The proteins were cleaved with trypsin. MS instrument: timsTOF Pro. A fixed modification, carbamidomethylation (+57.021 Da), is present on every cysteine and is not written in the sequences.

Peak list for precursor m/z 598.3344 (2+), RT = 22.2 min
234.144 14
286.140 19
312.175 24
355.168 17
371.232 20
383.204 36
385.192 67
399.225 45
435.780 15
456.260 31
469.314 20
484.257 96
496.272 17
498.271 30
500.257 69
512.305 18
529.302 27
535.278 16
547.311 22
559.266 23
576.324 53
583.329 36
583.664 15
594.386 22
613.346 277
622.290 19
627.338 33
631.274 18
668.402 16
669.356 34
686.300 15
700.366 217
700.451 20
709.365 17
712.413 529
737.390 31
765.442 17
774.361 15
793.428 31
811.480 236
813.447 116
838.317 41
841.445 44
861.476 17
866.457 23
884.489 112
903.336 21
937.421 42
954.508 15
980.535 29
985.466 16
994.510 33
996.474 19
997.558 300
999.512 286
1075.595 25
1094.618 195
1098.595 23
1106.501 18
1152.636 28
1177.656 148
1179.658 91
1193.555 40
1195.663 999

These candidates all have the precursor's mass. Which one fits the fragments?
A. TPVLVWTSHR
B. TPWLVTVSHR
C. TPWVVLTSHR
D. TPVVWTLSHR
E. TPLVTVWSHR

C; TPWVVLTSHR.

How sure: 0.99
Assignments:
312.175 y2
500.257 y4
613.346 y5
712.413 y6
811.480 y7
997.558 y8
1094.618 y9
385.192 b3
484.257 b4
583.329 b5
884.489 b8
980.535 y8-NH3
456.260 a4
1195.663 parent